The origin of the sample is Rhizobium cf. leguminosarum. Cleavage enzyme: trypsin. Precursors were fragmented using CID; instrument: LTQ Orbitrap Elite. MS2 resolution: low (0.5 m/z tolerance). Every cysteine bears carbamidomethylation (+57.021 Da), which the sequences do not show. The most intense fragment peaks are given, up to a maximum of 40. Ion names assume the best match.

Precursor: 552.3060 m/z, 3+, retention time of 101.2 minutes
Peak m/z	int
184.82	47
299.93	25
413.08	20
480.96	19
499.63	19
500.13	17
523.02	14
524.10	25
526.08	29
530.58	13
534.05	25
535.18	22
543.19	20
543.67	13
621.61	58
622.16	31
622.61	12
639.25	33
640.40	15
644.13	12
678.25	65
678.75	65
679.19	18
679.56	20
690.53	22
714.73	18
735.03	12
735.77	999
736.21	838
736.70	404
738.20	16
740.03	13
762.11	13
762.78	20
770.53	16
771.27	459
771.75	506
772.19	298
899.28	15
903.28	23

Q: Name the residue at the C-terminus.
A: Lysine, i.e. K.

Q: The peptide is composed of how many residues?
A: Number of residues: 14.

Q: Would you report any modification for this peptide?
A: Negative.

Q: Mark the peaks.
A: 526.08 [y4]; 639.25 [y5]; 678.25 [y11(2+)]; 735.77 [y12(2+)]; 771.75 [y13(2+)]; 299.93 [b3]; 903.28 [b8]; 690.53 [b12(2+)]; 524.10 [b5-18]; 640.40 [y5 isotope]

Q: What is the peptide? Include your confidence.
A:
- IADLEDVFILLHEK, 99%

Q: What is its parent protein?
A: Chaperonin GroEL (groEL, B5ZRD6, Rhizobium leguminosarum), residues 212 to 225 (shared; other genes: 1).

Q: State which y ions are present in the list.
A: y4, y5, y11, y12 and y13.

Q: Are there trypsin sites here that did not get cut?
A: Missed cleavages: none.

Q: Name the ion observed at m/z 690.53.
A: m/z 690.53 corresponds to b12(2+), i.e. the first 12 residues (IADLEDVFILLH), charge 2+.